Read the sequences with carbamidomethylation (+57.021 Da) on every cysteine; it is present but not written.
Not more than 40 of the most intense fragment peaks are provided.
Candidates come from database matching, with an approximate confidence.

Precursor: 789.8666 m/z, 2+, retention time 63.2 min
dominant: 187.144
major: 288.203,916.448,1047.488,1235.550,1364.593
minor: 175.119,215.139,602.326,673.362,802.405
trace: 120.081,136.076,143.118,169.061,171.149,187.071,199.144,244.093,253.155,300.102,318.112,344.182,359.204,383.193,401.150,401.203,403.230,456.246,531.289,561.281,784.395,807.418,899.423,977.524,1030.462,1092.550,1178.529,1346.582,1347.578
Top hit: TIEGMMNEAAQDLR - confident
Modifications: none
Share of listed intensity explained: 91%
Cleavages seen: 12 of 13
Precursor neutral mass: 1577.719 Da
Fragment annotation:
169.06 → EG-H2O internal
175.12 → y1+
187.07 → EG internal
187.14 → a2+
215.14 → b2+
244.09 → NE internal
288.20 → y2+
300.10 → EGM-H2O internal
318.11 → EGM internal
344.18 → b3+
383.19 → b4-H2O+
401.20 → b4+
403.23 → y3+
531.29 → y4+
602.33 → y5+
673.36 → y6+
784.40 → y7-H2O+
802.41 → y7+
899.42 → y8-NH3+
916.45 → y8+
1030.46 → y9-NH3+
1047.49 → y9+
1178.53 → y10+
1235.55 → y11+
1346.58 → y12-H2O+
1347.58 → y12-NH3+
1364.59 → y12+

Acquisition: Peptides were produced with trypsin as the protease. Fragmentation by HCD; spectra measured on Orbitrap Exploris 480.